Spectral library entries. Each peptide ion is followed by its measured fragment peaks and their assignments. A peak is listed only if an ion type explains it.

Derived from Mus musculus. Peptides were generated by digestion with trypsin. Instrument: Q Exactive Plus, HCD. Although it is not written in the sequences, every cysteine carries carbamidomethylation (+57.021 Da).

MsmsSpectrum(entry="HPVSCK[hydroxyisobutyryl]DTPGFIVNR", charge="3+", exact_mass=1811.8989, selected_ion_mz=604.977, mz_values=[110.072, 120.081, 127.087, 155.082, 158.093, 175.119, 217.083, 235.122, 272.136, 289.161, 302.151, 316.175, 388.233, 401.734, 421.217, 497.727, 501.315, 581.259, 648.386, 705.405, 773.354, 795.385, 802.461, 892.403, 903.495, 910.422, 1011.463, 1018.535], intensity_values=[40, 20, 7, 15, 6, 25, 9, 22, 9, 8, 12, 23, 19, 15, 6, 6, 25, 8, 34, 49, 8, 9, 100, 17, 8, 7, 9, 8], label=["imm H", "imm F", "int(PG-CO)", "int(PG)", "y1-NH3", "y1", "int(DT)", "b2", "y2-NH3", "y2", "int(PGF)", "b3-H2O", "y3", "y7^2+", "b4", "b8-NH3^2+", "y4", "b5", "y5", "y6", "int(PVSCK[hydroxyisobutyryl]D)", "b6", "y7", "b7-H2O", "y8", "b7", "b8", "y9"])
Confidence: good

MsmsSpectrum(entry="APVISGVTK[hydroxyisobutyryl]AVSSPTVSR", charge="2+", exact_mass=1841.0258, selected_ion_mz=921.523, mz_values=[141.103, 169.098, 169.133, 175.119, 197.129, 201.123, 240.134, 240.172, 244.130, 250.155, 258.145, 262.152, 268.166, 298.177, 310.213, 316.188, 353.256, 357.215, 381.250, 387.226, 397.247, 468.282, 507.296, 525.302, 541.305, 542.295, 553.335, 559.320, 596.380, 624.377, 646.356, 707.411, 725.419, 733.386, 832.456, 903.493, 1117.626, 1200.649, 1218.671, 1317.744, 1374.763, 1443.782, 1461.797, 1556.868, 1574.877, 1673.929], intensity_values=[36, 89, 26, 16, 39, 6, 6, 8, 5, 12, 7, 11, 98, 7, 20, 6, 20, 6, 16, 7, 7, 8, 4, 9, 6, 10, 7, 30, 9, 9, 22, 5, 5, 53, 48, 85, 41, 5, 97, 16, 62, 9, 100, 5, 25, 5], label=["a2", "b2", "int(PV-CO)", "y1", "int(PV)", "int(IS)", "int(ISG-H2O)", "a3", "int(SGV)", "b3-H2O", "int(ISG)", "y2", "b3", "int(PTV)", "int(PVI)", "int(TK[hydroxyisobutyryl])", "a4", "int(VISG)", "b4", "int(TK[hydroxyisobutyryl]A)", "int(PVIS)", "b5", "b6-H2O", "b6", "y5-H2O", "y5-NH3", "int(PVISGV)", "y5", "a7", "b7", "y6", "b8-H2O", "b8", "y7", "y8", "y9", "y10", "y11-H2O", "y11", "y12", "y13", "y14-H2O", "y14", "y15-H2O", "y15", "y16"])
Confidence: good

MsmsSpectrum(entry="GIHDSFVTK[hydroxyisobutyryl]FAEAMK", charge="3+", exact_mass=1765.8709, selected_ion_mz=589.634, mz_values=[104.053, 110.072, 120.081, 129.103, 130.087, 147.113, 191.119, 201.088, 201.123, 219.113, 253.094, 272.125, 278.154, 290.162, 298.178, 308.172, 316.187, 340.125, 348.156, 349.193, 419.193, 423.200, 460.220, 463.259, 478.234, 487.192, 492.219, 510.232, 549.272, 629.306, 639.289, 657.302, 696.341, 728.376, 738.363, 756.372, 839.409, 857.425, 910.473], intensity_values=[7, 54, 77, 31, 22, 42, 13, 23, 12, 18, 14, 27, 35, 17, 6, 38, 15, 12, 20, 36, 25, 10, 12, 8, 29, 10, 8, 18, 60, 15, 29, 46, 100, 16, 8, 32, 33, 16, 23], label=["imm M", "imm H", "imm F", "y1-H2O", "y1-NH3", "y1", "int(FA-CO)", "int(AE)", "int(VT)", "int(FA)", "int(HD)", "int(AEA)", "y2", "b3-H2O", "int(TK[hydroxyisobutyryl]-H2O)", "b3", "int(TK[hydroxyisobutyryl])", "int(HDS)", "int(FAE)", "y3", "int(FAEA)", "b4", "y4-H2O", "int(TK[hydroxyisobutyryl]F)", "y4", "int(HDSF)", "b5-H2O", "b5", "y5", "a6", "b6-H2O", "b6", "y6", "a7", "b7-H2O", "b7", "b8-H2O", "b8", "y7"])
Confidence: good

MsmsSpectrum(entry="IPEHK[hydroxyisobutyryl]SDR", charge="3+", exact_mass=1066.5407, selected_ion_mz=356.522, mz_values=[110.072, 158.093, 175.120, 364.689, 377.179, 439.233, 573.297, 574.291, 591.312, 728.373, 857.414], intensity_values=[100, 10, 47, 19, 22, 13, 6, 5, 35, 21, 14], label=["imm H", "y1-NH3", "y1", "y5^2+", "y3", "int(HK[hydroxyisobutyryl]S)", "y4-H2O", "y4-NH3", "y4", "y5", "y6"])
Confidence: good